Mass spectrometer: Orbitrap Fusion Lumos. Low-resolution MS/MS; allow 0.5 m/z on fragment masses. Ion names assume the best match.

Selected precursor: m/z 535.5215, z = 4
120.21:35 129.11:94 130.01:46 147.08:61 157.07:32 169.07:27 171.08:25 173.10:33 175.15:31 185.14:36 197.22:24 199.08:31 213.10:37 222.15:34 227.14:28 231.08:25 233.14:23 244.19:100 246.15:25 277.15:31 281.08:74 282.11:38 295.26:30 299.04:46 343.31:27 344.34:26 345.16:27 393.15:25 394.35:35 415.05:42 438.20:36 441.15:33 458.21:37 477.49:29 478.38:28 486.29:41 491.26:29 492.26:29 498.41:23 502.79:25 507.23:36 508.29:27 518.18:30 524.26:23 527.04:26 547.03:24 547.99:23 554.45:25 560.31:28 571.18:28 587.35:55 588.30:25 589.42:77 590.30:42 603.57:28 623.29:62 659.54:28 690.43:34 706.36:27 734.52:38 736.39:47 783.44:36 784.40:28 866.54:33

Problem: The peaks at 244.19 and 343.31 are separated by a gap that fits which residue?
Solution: The gap comes to 99.12. The residue that fits is valine (V), residue mass 99.07.

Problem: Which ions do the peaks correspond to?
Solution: 147.08: y1, 244.19: y2, 343.31: y3, 783.44: y7, 547.03: y9++, 603.57: y10++, 345.16: b3, 173.10: b3++, 587.35: b5, 734.52: b6, 524.26: b9++, 129.11: y1-H2O, 227.14: y2-NH3, 706.36: a6, 458.21: y4 or b4, 120.21: immonium F

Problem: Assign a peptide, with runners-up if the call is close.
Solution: KSELEFEALKT[+79.9663]PDLDVPK
Est. probability: 0.99